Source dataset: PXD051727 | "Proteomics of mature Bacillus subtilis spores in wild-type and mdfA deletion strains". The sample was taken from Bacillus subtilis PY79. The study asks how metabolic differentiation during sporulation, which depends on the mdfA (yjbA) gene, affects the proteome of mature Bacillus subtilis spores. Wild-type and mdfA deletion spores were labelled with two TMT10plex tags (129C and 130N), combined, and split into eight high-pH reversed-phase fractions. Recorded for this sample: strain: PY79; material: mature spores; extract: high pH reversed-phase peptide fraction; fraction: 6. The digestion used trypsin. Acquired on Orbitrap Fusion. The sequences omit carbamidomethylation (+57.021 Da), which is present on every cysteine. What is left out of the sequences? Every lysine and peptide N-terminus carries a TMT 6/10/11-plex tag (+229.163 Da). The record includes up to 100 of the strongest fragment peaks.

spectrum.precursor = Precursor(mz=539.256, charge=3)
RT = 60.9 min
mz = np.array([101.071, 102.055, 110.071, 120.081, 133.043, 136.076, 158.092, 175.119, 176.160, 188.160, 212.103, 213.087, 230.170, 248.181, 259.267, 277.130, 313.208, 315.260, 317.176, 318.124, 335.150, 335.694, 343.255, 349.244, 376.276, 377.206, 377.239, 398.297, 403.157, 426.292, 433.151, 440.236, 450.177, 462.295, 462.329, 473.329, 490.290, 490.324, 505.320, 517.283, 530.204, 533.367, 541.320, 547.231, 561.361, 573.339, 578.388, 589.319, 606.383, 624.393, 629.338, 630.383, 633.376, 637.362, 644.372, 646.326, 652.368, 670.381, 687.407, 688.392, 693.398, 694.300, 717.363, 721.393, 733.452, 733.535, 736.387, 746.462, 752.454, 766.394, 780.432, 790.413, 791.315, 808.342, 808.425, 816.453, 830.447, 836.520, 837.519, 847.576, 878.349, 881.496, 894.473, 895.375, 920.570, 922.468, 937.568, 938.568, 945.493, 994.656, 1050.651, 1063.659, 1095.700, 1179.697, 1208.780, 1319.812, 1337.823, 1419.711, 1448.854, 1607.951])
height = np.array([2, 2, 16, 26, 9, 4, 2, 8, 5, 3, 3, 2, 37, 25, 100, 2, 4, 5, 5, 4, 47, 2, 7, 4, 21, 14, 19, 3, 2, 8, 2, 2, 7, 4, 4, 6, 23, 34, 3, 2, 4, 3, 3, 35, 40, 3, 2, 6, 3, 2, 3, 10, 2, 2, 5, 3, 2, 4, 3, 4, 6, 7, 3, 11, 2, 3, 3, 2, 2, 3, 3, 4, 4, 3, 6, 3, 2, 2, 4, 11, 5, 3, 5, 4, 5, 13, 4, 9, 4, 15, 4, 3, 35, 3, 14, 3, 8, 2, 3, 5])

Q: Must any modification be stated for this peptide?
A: No, nothing to report.

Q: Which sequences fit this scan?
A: FLACSNFPDCR (high)

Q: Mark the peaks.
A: 335.150 is y2, 561.361 is b3, 230.170 is intact tag, 547.231 is y4, 490.324 is b2, 120.081 is imm F, 377.239 is b1, 922.468 is b6, 721.393 is b4, 133.043 is imm C(cam), 175.119 is y1, 450.177 is y3, 694.300 is y5, 693.398 is a4, 808.425 is b5, 878.349 is y7-17, 894.473 is a6, 790.413 is b5-18, 530.204 is y4-17, 318.124 is y2-17, 895.375 is y7, 349.244 is a1, 462.329 is a2, 791.315 is y6-17, 808.342 is y6, 780.432 is a5, 533.367 is a3, 433.151 is y3-17, 158.092 is y1-17
Further peaks fit a co-eluting peptide: M[Oxidation]LPTQEITFNKK (4+), giving 376.276 is y1, 490.290 is b2, 688.392 is b4, 733.535 is y2, 816.453 is b5, 847.576 is y3, 945.493 is b6, 1095.700 is y5, 1208.780 is y6, 1337.823 is y7